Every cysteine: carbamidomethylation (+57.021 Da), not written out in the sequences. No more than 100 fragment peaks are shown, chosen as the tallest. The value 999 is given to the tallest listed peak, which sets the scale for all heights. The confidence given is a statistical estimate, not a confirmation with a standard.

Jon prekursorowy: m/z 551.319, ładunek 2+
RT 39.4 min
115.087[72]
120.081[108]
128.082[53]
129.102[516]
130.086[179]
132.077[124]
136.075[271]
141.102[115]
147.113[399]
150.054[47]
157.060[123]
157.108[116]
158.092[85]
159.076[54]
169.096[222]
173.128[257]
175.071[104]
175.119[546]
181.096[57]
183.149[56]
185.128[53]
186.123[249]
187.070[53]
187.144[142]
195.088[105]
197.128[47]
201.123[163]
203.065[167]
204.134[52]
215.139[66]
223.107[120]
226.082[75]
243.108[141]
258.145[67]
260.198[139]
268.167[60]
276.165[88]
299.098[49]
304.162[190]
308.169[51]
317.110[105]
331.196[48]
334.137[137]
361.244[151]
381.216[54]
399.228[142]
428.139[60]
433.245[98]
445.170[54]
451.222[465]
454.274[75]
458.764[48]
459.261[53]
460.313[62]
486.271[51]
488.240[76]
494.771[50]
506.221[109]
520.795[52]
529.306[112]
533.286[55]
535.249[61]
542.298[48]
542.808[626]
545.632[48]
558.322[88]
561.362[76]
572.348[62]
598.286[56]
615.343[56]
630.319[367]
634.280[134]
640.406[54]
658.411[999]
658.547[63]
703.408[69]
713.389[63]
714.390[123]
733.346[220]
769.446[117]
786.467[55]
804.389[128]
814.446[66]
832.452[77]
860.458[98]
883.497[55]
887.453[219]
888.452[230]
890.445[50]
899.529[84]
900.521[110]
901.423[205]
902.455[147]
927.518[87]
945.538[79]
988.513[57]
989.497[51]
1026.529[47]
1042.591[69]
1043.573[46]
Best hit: RLESINTLR
Chance of being right: 90%
Elemental formula: C46H84N16O15; Bond coverage: 7 of 8; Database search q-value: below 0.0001; Precursor neutral mass: 1100.623 Da; Order taken from the database: I5-N6
Interpreted peaks: y1-H2O (157.108), y1-NH3 (158.092), y1 (175.119), b3 (399.228), b4 (486.271), p-NH3++ (542.808), y6 (703.408), b6 (713.389), b7 (814.446), y7 (832.452), a8 (899.529), b8 (927.518), y8 (945.538)

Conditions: The specimen is from Cricetulus griseus. The protein sample was treated with trypsin for digestion. Fragmentation was carried out by HCD, with Orbitrap Eclipse as the instrument.